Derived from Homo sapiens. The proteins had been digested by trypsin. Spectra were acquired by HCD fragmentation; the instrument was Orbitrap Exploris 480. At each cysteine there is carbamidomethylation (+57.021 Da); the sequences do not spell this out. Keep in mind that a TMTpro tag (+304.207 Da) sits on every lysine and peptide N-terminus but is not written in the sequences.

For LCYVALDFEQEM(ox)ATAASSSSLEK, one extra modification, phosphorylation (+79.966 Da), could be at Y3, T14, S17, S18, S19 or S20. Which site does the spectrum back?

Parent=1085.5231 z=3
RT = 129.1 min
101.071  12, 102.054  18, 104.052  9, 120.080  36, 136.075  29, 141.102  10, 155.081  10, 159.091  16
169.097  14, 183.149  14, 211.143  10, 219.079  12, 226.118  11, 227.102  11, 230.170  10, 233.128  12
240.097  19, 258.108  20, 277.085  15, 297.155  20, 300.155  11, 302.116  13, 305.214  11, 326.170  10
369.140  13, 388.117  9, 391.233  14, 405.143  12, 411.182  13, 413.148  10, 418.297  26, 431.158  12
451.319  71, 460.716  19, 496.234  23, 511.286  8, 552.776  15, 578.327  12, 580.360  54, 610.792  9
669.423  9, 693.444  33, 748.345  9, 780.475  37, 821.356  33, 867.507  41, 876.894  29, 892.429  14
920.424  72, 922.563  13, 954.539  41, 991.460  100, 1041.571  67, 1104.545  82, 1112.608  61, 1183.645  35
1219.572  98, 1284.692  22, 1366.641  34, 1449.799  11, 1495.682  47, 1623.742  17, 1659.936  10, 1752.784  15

The modification must be on Y3, not on T14, to fit b5 at 991.460, b6 at 1104.545 and b7 at 1219.572. Fits Y3, not S17: b5 at 991.460, b6 at 1104.545 and b7 at 1219.572. What is seen for b5 at 991.460, b6 at 1104.545 and b7 at 1219.572 fits Y3 and does not fit S18. The modification is assigned to Y3: LCY(ph)VALDFEQEM(ox)ATAASSSSLEK.

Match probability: 0.99
What each peak is:
Q immonium 101.07
E immonium 102.05
M immonium 104.05
F immonium 120.08
Y immonium 136.08
int. M(ox)A 219.08
int. EQ-H2O 240.10
int. EQ 258.11
int. EM(ox) 277.09
int. ALD 300.16
cleaved tag 305.21
int. QEM(ox) 405.14
b1 418.30
y1 451.32
b2 578.33
y2 580.36
y3 693.44
y4 780.48
b3 821.36
y5 867.51
a4 892.43
b4 920.42
y6 954.54
b5 991.46
y7 1041.57
b6 1104.55
y8 1112.61
y9 1183.65
b7 1219.57
y10 1284.69
b8 1366.64
b9 1495.68
b10 1623.74
b11 1752.78